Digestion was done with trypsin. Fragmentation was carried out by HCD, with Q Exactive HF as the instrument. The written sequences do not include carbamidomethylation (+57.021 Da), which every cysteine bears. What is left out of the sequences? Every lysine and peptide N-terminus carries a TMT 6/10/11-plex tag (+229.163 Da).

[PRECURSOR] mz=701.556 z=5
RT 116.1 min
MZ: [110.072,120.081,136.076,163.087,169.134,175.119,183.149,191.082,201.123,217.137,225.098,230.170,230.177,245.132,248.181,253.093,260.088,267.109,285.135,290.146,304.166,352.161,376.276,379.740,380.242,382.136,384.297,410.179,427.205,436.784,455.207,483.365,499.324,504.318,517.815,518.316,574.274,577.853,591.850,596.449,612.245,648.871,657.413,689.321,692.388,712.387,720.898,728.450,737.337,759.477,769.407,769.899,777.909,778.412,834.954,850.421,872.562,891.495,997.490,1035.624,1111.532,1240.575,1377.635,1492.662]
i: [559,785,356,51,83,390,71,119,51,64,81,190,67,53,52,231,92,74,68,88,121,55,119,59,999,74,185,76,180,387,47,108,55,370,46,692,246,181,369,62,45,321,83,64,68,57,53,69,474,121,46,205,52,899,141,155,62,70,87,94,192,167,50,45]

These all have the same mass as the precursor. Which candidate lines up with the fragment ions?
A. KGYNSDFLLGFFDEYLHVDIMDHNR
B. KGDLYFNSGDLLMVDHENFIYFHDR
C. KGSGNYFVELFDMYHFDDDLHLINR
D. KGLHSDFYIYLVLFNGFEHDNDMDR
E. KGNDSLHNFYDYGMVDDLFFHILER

B, that is, KGDLYFNSGDLLMVDHENFIYFHDR. Count of matched b and y ions: 2 for A, 25 for B, 2 for C, 2 for D and 2 for E.

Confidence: 99%
Marked peaks:
ion	m/z
y(1)	175.119
y(2)	290.146
y(3)	427.205
y(4)	574.274
y(5)	737.337
y(6)	850.421
y(7)	997.490
y(8)	1111.532
y(9)	1240.575
y(10)	1377.635
y(10)^2	689.321
y(11)	1492.662
b(3)	759.477
b(3)^2	380.242
b(4)	872.562
b(4)^2	436.784
b(5)	1035.624
b(5)^2	518.316
b(6)^2	591.850
b(7)^2	648.871
b(8)^2	692.388
b(9)^2	720.898
b(10)^2	778.412
b(11)^2	834.954
b(12)^2	891.495
y(3)-NH3	410.179
b(9)-NH3^2	712.387
b(10)-H2O^2	769.407
b(10)-NH3^2	769.899
internal LM-CO	217.137
internal DH-CO	225.098
internal LM	245.132
internal DH	253.093
internal SGD	260.088
internal HE	267.109
internal FH	285.135
internal VDH	352.161
internal DHE	382.136
immonium H	110.072
immonium F	120.081
immonium Y	136.076
whole tag	230.170